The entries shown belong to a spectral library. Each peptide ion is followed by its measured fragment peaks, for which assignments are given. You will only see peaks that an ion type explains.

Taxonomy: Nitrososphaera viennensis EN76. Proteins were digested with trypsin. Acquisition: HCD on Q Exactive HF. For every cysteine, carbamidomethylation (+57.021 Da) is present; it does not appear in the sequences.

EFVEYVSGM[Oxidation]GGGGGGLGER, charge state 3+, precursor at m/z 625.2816
(816.393, 100) (y10), (175.118, 78) (y1), (702.345, 52) (y8), (249.122, 48) (a2), (759.372, 33) (y9), (361.181, 29) (y3), (277.118, 28) (b2), (645.325, 23) (y7), (1043.484, 21) (y13-CH4SO), (588.308, 21) (y6)
(1107.482, 20) (y13), (120.080, 20) (imm. F), (358.175, 18) (b3-H2O), (136.075, 18) (imm. Y)
ID confidence: 99%